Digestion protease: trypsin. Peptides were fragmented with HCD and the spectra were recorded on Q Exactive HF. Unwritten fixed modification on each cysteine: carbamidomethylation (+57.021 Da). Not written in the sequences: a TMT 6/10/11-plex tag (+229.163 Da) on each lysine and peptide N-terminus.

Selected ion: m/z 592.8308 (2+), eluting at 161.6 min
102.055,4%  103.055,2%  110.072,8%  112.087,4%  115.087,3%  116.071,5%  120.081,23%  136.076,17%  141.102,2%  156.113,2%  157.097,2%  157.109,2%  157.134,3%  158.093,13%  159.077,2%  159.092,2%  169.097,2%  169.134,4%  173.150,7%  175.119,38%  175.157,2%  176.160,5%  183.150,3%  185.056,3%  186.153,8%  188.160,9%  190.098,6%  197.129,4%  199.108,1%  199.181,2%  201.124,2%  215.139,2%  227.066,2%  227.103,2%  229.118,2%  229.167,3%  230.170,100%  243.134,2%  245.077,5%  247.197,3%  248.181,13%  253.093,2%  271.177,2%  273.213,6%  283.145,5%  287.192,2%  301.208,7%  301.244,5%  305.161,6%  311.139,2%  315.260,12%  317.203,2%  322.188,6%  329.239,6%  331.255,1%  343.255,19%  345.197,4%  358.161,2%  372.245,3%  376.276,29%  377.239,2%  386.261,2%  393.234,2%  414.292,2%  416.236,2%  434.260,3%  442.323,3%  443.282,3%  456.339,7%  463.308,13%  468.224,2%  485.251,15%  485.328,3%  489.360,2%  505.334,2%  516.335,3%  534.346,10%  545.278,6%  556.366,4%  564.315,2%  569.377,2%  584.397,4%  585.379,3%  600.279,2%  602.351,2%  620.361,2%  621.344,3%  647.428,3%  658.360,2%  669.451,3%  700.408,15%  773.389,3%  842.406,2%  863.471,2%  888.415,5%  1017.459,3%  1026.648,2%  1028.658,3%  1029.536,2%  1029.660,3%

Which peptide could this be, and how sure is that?
IIEDYFR - almost certain

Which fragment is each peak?
230.170 → tag ion
175.119 → y1
120.081 → F immonium
343.255 → b1
136.076 → Y immonium
700.408 → b4
485.251 → y3
158.093 → y1-NH3
315.260 → a1
456.339 → b2
322.188 → y2
305.161 → y2-NH3
102.055 → E immonium
112.087 → R-NH3 immonium
585.379 → b3
358.161 → int(IED)
468.224 → y3-NH3
863.471 → b5
600.279 → y4
157.109 → y1-H2O
842.406 → y6